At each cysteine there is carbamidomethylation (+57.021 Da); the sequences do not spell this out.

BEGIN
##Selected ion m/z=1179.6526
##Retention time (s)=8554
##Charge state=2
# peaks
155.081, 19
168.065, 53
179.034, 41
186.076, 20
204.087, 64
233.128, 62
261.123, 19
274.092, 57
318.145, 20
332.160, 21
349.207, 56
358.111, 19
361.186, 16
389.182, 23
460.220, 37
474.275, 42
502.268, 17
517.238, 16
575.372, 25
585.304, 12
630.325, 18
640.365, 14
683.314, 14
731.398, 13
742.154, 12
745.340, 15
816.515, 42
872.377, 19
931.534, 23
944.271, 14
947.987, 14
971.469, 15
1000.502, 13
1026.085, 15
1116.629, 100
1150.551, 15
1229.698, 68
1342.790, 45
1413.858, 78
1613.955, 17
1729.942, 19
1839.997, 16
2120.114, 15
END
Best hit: LGPYAQDTVALLGQDLQLLTTK
Match confidence: firm, 99%
Formula: C106H176N26O34; Calculated monoisotopic mass: 2357.2842 Da; Cleavages seen: 11 of 21; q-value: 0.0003; Taxon: Salmo salar; Order not fixed by the main ion series: L1-A5, T8-V9, G13-Q14, L16-Q17, T20-K22
Interpreted peaks:
GP internal: 155.081
PY-CO internal: 233.128
PY internal: 261.123
GPY internal: 318.145
PYA internal: 332.160
y3: 349.207
GPYA internal: 389.182
PYAQ internal: 460.220
b5: 502.268
y5: 575.372
b6: 630.325
b7: 745.340
y7: 816.515
y8: 931.534
y10: 1116.629
y11: 1229.698
y12: 1342.790
y13: 1413.858
y15: 1613.955
y17-NH3: 1839.997

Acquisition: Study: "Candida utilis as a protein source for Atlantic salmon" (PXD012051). Sample: Salmo salar. Sample conditions: material: blood plasma. Protease: trypsin. The measurements were made on Q Exactive.